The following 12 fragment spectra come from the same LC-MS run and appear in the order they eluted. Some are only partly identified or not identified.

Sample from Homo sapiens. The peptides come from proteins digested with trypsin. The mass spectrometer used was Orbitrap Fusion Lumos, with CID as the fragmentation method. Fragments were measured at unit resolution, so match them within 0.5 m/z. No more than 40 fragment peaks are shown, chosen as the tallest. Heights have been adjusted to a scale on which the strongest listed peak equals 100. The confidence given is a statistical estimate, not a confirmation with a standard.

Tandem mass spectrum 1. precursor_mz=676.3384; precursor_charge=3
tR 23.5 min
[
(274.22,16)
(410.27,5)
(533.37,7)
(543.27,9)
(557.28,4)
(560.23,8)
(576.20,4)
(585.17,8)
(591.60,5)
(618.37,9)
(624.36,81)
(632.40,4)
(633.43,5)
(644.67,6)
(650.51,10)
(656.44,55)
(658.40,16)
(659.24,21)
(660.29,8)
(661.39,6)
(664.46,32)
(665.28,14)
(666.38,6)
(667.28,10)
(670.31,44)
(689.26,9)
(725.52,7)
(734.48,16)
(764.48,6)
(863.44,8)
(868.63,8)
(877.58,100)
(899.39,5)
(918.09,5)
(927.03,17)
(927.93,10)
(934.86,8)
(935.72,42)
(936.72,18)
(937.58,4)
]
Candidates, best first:
- [TMT6plex]-SNEEGSEEK[TMT6plex]GPEVR, carrying a sodium ion in place of a proton (+21.982 Da) at an undetermined site	possible
Peak identities: y2 at 274.22, b3-NH3 at 543.27, b3 at 560.23, y10++ at 659.24, p-H2O+++ at 670.31, y11-H2O++ at 725.52, y11++ at 734.48, b10++ at 764.48, b12++ at 877.58, b13-H2O++ at 918.09, b13++ at 927.03

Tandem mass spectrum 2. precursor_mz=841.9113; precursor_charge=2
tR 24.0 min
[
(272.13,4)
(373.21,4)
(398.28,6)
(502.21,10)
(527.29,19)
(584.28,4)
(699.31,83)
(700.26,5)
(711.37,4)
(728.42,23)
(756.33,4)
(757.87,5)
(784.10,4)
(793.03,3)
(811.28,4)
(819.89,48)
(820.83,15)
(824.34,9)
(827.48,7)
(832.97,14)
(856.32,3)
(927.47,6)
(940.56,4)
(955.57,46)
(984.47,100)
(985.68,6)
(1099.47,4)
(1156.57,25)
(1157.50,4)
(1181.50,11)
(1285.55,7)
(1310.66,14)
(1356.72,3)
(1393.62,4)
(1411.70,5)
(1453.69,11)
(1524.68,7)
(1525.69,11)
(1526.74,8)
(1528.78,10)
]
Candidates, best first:
- [TMT6plex]-PAEGDGAQPEETPR	confident
Bonds covered: 11 of 13; Order taken from the database: P9-E10, P13-R14
Peak identities: y2 at 272.13, y3 at 373.21, b2 at 398.28, y4 at 502.21, b3 at 527.29, b4 at 584.28, b5 at 699.31, b5 isotope at 700.26, y6-NH3 at 711.37, y6 at 728.42, b6 at 756.33, b7 at 827.48, p-H2O++ at 832.97, y7 at 856.32, b8 at 955.57, y9 at 984.47, y10 at 1099.47, y11 at 1156.57, y11 isotope at 1157.50, b10 at 1181.50, y12 at 1285.55, b11 at 1310.66, y13 at 1356.72, b12-H2O at 1393.62, b12 at 1411.70

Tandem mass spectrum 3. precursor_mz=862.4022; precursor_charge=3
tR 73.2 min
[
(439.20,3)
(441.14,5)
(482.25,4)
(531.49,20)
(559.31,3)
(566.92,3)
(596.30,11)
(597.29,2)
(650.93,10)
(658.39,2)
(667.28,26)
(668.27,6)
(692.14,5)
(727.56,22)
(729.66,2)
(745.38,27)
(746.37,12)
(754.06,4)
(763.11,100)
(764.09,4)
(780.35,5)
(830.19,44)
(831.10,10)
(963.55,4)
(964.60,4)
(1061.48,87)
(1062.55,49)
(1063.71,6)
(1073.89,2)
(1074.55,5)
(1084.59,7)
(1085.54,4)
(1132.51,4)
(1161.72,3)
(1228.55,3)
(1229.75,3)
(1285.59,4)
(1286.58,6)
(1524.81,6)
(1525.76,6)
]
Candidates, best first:
- [TMT6plex]-EAEGELPESGGPAAPPDAELS[Phospho]PR	probable
Bonds covered: 8 of 22; Order taken from the database: E1-E3, G4-E5, L6-E8, S9-G10, P12-A13, P15-L20, S21-R23
Peak identities: y3 at 439.20, y9-H3PO4++ at 482.25, y9++ at 531.49, b3 at 559.31, y10++ at 566.92, y12++ at 650.93, b13++ at 727.56, b5 at 745.38, b5 isotope at 746.37, b14-H2O++ at 754.06, b14++ at 763.11, p-H3PO4+++ at 830.19, y9-H3PO4 at 963.55, y9 at 1061.48, y9 isotope at 1062.55, b8 at 1084.59, b8 isotope at 1085.54, y10 at 1132.51, b10 at 1228.55, b11 at 1285.59, b14 at 1524.81, b14 isotope at 1525.76

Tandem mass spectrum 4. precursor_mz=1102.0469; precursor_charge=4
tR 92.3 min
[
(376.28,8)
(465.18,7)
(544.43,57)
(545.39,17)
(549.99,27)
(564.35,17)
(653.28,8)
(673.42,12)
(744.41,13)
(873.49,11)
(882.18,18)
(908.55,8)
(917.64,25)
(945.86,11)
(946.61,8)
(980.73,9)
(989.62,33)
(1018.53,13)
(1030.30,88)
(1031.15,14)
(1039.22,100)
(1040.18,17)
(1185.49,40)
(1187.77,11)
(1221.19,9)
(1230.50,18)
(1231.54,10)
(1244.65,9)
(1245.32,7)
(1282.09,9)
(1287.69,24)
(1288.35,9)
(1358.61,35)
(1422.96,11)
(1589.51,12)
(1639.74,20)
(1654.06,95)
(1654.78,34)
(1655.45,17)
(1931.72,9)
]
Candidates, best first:
- [TMT6plex]-TEEQK[TMT6plex]TEVEETAGSVPAEELVEM[Oxidation]DAEPQEAEPAK[TMT6plex] isolated at M+1	probable
Bonds covered: 16 of 33; Order taken from the database: T1-E7, V8-T11, P16-E18, E19-V21, M23-A25, P27-Q28, P32-A33
Peak identities: y1 at 376.28, y3 at 544.43, y3 isotope at 545.39, y8++ at 549.99, b7++ at 653.28, y4 at 673.42, y5 at 744.41, y6 at 873.49, b11++ at 882.18, b12++ at 917.64, b13++ at 945.86, b14-H2O++ at 980.73, b14++ at 989.62, b15++ at 1039.22, b18++ at 1187.77, b7-NH3 at 1287.69, b21++ at 1358.61, b22++ at 1422.96, b25++ at 1589.51, b26++ at 1654.06

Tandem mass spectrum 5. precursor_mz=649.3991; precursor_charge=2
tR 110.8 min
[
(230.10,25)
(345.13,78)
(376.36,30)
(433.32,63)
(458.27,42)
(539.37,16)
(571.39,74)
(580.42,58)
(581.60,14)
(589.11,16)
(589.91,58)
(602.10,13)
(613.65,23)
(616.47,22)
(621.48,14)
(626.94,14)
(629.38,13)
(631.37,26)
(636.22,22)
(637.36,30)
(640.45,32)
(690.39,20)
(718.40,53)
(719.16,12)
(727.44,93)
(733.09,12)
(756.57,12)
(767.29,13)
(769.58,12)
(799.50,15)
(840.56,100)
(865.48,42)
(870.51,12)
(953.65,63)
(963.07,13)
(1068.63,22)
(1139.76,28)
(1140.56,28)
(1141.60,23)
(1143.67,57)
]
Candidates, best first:
- [TMT6plex]-N[Deamidated]IIFFGK[TMT6plex]	confident
Bonds covered: 6 of 6; Order taken from the database: none
Peak identities: b1 at 345.13, y1 at 376.36, y2 at 433.32, b2 at 458.27, b3 at 571.39, y3 at 580.42, y3 isotope at 581.60, p-H2O++ at 640.45, b4 at 718.40, y4 at 727.44, y5 at 840.56, b5 at 865.48, y6 at 953.65

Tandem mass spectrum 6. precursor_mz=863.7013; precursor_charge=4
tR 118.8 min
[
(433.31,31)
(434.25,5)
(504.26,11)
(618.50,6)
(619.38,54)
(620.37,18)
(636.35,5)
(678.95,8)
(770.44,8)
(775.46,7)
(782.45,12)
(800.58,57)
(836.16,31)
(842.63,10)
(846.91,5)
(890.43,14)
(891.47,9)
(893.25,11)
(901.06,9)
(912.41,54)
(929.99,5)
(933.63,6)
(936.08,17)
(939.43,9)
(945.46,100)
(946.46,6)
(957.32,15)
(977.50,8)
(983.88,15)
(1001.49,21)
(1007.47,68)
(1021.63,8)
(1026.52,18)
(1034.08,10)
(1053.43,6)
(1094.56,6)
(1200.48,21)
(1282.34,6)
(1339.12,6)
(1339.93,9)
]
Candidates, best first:
- [TMT6plex]-EIYFPSQYVDQAELEK[TMT6plex]YDGVDAGK[TMT6plex]	confident
Bonds covered: 13 of 23; Order taken from the database: E1-F4, P5-Q7, Y8-V9, D10-Q11, E13-L14, G19-V20, G23-K24
Peak identities: y2 at 433.31, y2 isotope at 434.25, y3 at 504.26, y13+++ at 618.50, y4 at 619.38, y4 isotope at 620.37, b9++ at 678.95, y10++ at 770.44, y6 at 775.46, b4 at 782.45, b11++ at 800.58, b12++ at 836.16, y7 at 890.43, b14++ at 957.32, b15++ at 1021.63, y8 at 1053.43, b7 at 1094.56, b16++ at 1200.48, b18++ at 1339.12

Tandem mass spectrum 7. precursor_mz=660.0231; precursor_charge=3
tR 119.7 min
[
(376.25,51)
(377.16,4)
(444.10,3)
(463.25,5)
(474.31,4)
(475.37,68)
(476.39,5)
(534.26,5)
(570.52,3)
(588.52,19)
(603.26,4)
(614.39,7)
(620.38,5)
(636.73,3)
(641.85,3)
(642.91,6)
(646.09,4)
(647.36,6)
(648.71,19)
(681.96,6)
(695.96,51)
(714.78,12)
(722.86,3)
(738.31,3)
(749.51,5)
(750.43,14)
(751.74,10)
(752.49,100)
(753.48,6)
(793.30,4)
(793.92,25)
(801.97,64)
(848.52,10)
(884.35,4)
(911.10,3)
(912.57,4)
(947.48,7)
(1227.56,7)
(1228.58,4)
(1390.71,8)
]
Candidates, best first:
- [TMT6plex]-YNIEVVC[Trioxidation]EYIVK[TMT6plex]	probable
Bonds covered: 9 of 11; Order taken from the database: N2-I3, C7-E8
Peak identities: y1 at 376.25, y1 isotope at 377.16, b6++ at 474.31, y2 at 475.37, y2 isotope at 476.39, y3-H2O at 570.52, y3 at 588.52, b8++ at 614.39, b3 at 620.38, b9++ at 695.96, b4 at 749.51, y4 at 751.74, b10++ at 752.49, y11++ at 793.92, b11++ at 801.97, b5 at 848.52, b6 at 947.48, b8 at 1227.56, b8 isotope at 1228.58, b9 at 1390.71

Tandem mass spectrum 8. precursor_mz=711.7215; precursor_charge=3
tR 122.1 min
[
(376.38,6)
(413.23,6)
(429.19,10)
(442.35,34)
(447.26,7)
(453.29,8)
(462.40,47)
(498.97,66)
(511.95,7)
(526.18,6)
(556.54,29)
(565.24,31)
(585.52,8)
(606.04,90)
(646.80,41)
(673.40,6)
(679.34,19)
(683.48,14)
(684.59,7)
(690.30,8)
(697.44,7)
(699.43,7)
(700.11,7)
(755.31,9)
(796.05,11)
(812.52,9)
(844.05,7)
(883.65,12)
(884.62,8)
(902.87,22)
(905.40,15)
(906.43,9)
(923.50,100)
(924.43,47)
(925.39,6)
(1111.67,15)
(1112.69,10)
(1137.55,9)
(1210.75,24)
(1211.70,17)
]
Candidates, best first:
- [TMT6plex]-QLLVEAIDVPAGTAT[Phospho]LGR	possible
- [TMT6plex]-QLLVEAIDVPAGT[Phospho]ATLGR	possible
The site of the modification is ambiguous.
Peak identities under the best match: y9-H3PO4++ at 413.23, b6++ at 442.35, b2-H2O or y9-H2O++ at 453.29, y9++ at 462.40, b7++ at 498.97, y10++ at 511.95, y4 at 526.18, b8++ or a3 at 556.54, b9++ at 606.04, p-H3PO4+++ at 679.34, b4 at 683.48, b4 isotope at 684.59, y7 at 755.31, b5 at 812.52, b6 at 883.65, b6 isotope at 884.62, b16-H3PO4++ at 902.87, y9-H2O at 905.40, y9-H2O isotope at 906.43, y9 at 923.50, y9 isotope at 924.43, b8 at 1111.67, b8 isotope at 1112.69, y11 at 1137.55, b9 at 1210.75, b9 isotope at 1211.70

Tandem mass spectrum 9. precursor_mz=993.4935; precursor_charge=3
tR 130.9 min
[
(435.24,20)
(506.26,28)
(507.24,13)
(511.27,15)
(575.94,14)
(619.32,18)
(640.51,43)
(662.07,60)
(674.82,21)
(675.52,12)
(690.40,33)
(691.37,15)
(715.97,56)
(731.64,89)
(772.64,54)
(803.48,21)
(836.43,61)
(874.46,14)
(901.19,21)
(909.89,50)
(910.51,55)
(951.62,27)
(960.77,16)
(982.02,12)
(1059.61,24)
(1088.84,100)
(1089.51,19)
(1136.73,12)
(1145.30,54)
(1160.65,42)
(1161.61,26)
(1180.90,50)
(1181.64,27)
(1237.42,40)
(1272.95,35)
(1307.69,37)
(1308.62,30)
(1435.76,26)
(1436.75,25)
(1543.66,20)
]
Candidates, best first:
- [TMT6plex]-EGM[Oxidation]TK[TMT6plex]EEC[Trioxidation]LQFTANALALAMER	probable
Bonds covered: 14 of 21; Order taken from the database: E1-K5, A13-N14, M20-R22
Peak identities: y3 at 435.24, y4 at 506.26, y4 isotope at 507.24, b5++ at 511.27, b6++ at 575.94, y5 at 619.32, b7++ at 640.51, y6 at 690.40, y6 isotope at 691.37, b8++ at 715.97, b9++ or y18+++ at 772.64, y7 at 803.48, b10++ at 836.43, y8 at 874.46, b11-H2O++ at 901.19, b11++ at 909.89, b12-H2O++ at 951.62, b12++ at 960.77, y10 at 1059.61, b15++ at 1088.84, b16++ at 1145.30, y11 at 1160.65, y11 isotope at 1161.61, b17++ at 1180.90, b18++ at 1237.42, b19++ at 1272.95, y12 at 1307.69, y12 isotope at 1308.62, y13 at 1435.76, y13 isotope at 1436.75, b9 at 1543.66

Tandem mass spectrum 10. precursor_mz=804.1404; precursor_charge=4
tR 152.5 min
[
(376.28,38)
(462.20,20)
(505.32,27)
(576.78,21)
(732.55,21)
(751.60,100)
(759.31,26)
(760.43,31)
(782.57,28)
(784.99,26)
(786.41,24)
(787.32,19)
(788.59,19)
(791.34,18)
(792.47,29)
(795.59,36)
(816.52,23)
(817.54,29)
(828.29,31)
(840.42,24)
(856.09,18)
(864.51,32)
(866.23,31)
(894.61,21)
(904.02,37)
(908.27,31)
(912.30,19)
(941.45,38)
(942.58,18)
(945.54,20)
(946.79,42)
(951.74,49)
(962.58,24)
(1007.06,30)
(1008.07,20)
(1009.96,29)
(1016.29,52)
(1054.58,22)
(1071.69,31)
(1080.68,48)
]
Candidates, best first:
- [TMT6plex]-SSSFSDTLEESSPIAAIFDTENLEK[TMT6plex] with a calcium ion in place of two protons (+37.947 Da) (unlocalised)	probable
Peak identities: y1 at 376.28, y2 at 505.32, y4 at 732.55, y11++ at 759.31, b13++ at 792.47, b6 at 840.42, y13++ at 864.51, y14++ at 908.27, b7 at 941.45, b7 isotope at 942.58, y6-NH3 at 945.54, y15++ at 951.74, y6 at 962.58, y16++ at 1016.29, b8 at 1054.58, y17++ at 1080.68

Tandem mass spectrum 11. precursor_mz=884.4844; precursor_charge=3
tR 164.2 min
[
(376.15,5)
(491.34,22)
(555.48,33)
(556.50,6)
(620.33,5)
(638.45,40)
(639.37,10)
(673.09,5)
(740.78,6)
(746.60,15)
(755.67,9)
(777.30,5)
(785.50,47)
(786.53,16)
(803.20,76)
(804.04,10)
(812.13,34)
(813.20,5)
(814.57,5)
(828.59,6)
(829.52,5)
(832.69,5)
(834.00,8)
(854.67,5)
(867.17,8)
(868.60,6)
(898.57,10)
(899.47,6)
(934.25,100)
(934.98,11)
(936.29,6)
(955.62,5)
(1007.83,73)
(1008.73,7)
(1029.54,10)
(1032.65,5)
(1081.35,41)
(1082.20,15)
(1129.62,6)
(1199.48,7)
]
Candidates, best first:
- [TMT6plex]-LLVPAN[Deamidated]GADPTETLMLFFDK[TMT6plex]	possible
Peak identities: y2 at 491.34, b3 at 555.48, b3 isotope at 556.50, y3-H2O at 620.33, y3 at 638.45, y3 isotope at 639.37, b13-H2O++ at 746.60, b13++ at 755.67, y4 at 785.50, y4 isotope at 786.53, b14-H2O++ at 803.20, b14++ at 812.13, b15-H2O++ at 868.60, y5 at 898.57, y5 isotope at 899.47, b16++ at 934.25, b17++ at 1007.83, y6 at 1029.54, b18++ at 1081.35, b19-H2O++ at 1129.62

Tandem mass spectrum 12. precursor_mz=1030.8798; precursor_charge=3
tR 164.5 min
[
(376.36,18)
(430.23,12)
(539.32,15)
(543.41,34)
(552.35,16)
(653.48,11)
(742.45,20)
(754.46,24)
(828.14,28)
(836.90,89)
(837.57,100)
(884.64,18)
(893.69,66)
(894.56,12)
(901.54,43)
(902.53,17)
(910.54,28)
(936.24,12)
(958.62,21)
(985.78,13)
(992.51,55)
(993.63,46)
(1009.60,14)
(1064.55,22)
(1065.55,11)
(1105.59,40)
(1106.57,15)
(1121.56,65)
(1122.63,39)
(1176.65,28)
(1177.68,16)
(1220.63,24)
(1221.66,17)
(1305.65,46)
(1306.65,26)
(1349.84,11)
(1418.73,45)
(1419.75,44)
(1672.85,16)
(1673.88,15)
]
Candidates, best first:
- [TMT6plex]-EALAQC[Trioxidation]VLAEIPQQVVGYFNTYK[TMT6plex]	probable
Bonds covered: 15 of 22; Order taken from the database: E1-A2, A4-Q5, C6-V7, P12-V15, N20-T21
Peak identities: y1 at 376.36, b2 at 430.23, y2 at 539.32, b3 at 543.41, b10++ at 653.48, b5 at 742.45, y4 at 754.46, y12-H2O++ at 828.14, y12++ at 836.90, y13-H2O++ or y5-NH3 at 884.64, y13++ at 893.69, y5 at 901.54, y5 isotope at 902.53, b15++ at 936.24, b16++ at 985.78, b7 at 992.51, y6 at 1064.55, y6 isotope at 1065.55, b8 at 1105.59, b8 isotope at 1106.57, y7 at 1121.56, y7 isotope at 1122.63, b9 at 1176.65, b9 isotope at 1177.68, y8 at 1220.63, y8 isotope at 1221.66, b10 at 1305.65, b10 isotope at 1306.65, b11 at 1418.73, b11 isotope at 1419.75, y12 at 1672.85, y12 isotope at 1673.88